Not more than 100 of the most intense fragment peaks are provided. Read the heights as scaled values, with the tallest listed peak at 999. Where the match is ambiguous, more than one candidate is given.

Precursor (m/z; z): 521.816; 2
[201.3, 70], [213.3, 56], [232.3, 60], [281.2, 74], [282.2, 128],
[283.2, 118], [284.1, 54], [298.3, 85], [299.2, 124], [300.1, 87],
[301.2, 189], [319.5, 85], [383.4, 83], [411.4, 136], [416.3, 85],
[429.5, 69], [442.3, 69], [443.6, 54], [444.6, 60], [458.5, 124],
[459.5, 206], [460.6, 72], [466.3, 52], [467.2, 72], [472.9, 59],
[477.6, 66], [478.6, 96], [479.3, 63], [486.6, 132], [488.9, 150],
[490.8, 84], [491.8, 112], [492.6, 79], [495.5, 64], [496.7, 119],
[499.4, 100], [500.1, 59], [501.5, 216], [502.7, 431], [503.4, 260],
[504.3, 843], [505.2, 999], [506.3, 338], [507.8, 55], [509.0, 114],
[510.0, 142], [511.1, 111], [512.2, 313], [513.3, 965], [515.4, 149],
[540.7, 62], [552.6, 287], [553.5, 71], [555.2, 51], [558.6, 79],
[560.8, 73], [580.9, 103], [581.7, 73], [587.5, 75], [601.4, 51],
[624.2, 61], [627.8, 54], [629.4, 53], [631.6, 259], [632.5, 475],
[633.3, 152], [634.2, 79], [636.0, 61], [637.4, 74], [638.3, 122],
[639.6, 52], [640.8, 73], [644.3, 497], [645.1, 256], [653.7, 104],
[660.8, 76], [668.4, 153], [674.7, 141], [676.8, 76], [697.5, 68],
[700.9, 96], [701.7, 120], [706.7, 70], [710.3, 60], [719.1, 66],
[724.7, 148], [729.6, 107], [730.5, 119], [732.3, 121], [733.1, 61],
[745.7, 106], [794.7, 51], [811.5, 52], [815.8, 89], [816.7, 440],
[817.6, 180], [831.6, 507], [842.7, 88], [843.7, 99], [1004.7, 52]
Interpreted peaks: 232.3 y2, 319.5 y3, 632.5 y6, 745.7 y7, 816.7 y8, 298.3 b3, 411.4 b4, 653.7 b6, 724.7 b7, 811.5 b8, 501.5 y5-H2O, 706.7 b7-H2O, 383.4 a4, 513.3 precursor-H2O++, 633.3 y6 M+1, 817.6 y8 M+1
Suggested sequence: LIALLEASGR
Assignment confidence: 0.95
Competing matches: none
Modified residues: none
Calculated monoisotopic mass: 1041.6182 Da
Share of listed intensity explained: 23%
Neutral mass: 1041.617 Da

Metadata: The sample is from Selaginella moellendorffii. Protease used: trypsin. What were the spectra measured on? Orbitrap Fusion Lumos. Low-resolution MS/MS; allow 0.5 m/z on fragment masses.